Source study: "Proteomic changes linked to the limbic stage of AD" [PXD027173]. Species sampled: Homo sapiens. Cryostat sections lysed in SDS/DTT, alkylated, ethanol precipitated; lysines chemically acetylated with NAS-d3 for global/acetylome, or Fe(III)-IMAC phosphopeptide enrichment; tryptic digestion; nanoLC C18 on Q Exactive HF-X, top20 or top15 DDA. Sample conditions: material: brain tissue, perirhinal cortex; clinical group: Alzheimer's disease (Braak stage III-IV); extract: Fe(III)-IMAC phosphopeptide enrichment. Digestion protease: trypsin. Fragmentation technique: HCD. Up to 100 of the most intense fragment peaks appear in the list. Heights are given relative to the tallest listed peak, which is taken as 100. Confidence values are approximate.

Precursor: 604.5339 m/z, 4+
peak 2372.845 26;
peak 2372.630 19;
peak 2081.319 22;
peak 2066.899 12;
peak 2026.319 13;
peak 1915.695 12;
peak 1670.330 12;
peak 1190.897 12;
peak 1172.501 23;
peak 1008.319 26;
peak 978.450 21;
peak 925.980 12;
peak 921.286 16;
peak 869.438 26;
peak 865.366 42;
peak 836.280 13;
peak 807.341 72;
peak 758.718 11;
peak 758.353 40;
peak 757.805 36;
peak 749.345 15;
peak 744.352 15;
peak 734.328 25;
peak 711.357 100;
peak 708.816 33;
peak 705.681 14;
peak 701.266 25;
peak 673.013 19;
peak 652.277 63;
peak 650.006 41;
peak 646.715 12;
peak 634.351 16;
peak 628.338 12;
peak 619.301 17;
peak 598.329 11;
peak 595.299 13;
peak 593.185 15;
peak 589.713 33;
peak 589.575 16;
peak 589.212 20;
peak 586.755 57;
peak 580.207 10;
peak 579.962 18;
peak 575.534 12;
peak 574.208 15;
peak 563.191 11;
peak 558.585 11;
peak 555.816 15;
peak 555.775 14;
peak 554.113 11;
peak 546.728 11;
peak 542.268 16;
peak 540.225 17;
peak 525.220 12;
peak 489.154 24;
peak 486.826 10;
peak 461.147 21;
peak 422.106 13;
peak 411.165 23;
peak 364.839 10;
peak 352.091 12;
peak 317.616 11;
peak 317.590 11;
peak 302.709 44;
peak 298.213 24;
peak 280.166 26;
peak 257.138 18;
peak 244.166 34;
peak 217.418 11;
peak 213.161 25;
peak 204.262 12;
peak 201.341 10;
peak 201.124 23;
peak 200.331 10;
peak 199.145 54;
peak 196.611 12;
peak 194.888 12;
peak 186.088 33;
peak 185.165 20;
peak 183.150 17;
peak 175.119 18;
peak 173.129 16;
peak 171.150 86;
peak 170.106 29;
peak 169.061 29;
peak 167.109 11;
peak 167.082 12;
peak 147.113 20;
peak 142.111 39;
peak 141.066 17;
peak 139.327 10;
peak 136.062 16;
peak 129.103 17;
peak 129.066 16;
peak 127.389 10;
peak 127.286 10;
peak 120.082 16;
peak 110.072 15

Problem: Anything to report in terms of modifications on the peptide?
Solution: Yes, this peptide carries phosphorylation on S4.

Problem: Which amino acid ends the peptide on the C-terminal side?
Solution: Arginine, R.

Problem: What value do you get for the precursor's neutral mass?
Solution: 2414.106 Da, the result of (m/z minus 1.00728) times 4.

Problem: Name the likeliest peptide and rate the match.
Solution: GQDS[+79.9663]PLLQRPQHLMDQGQMR [secure]

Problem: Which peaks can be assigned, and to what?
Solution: 110.072 is imm(H); 169.061 is b2-NH3+; 175.119 is y1+; 186.088 is b2+; 542.268 is y13+++; 579.962 is y14+++; 619.301 is y5+; 650.006 is y16+++; 734.328 is y6+; 865.366 is y7+; 869.438 is y14++; 925.980 is y15++; 978.450 is y8+